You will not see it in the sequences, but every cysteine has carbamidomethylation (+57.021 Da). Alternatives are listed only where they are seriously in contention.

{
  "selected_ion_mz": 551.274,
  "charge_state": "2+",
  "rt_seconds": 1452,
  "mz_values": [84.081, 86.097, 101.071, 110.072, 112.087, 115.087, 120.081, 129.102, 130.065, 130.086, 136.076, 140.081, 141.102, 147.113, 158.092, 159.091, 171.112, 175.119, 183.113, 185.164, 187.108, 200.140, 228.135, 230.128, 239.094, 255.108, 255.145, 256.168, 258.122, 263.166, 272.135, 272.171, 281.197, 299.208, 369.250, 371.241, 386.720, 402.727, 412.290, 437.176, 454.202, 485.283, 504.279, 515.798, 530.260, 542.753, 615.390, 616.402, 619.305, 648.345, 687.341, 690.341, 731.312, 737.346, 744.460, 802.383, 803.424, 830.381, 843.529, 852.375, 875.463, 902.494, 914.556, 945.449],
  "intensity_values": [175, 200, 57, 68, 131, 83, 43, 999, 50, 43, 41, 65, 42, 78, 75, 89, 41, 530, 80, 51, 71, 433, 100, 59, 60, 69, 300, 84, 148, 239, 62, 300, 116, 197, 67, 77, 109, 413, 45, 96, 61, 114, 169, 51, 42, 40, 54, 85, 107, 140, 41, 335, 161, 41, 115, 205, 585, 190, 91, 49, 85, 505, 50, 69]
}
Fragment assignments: 175.119 [y1], 402.727 [y6++], 255.145 [y2-NH3], 272.171 [y2], 802.383 [a7], 830.381 [b7], 731.312 [b6], 648.345 [y5], 112.087 [imm(R-NH3)], 485.283 [y4], 437.176 [b4-NH3], 371.241 [y3], 158.092 [y1-NH3], 454.202 [b4], 101.071 [imm(Q)], 136.076 [imm(Y)]
Potential peptides: {"[Gln->pyro-Glu]-QADRYNVPR": "99%"}
PTMs: cyclisation to pyroglutamate on the N-terminus | Formula: C47H72N16O15 | Explained intensity: 31% | Bonds covered: 6 of 8 | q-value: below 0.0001 | Source protein: Elongation factor G (fusA, Q0RRS4) | Observed mass: 1100.533 Da | Residues the ladder does not order: Q1-D3
Probably mixed in: AKVLADTLDR, charge 2, m/z 551.32; its peaks: 200.140 [b2], 299.208 [b3], 412.290 [b4], 504.279 [y4], 619.305 [y5], 690.341 [y6], 803.424 [y7], 902.494 [y8]

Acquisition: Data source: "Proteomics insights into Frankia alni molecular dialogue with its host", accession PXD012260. The material is from Frankia alni ACN14a. Experimental condition: strain: ACN14a. The proteins underwent trypsin digestion. Spectrometer: Q Exactive.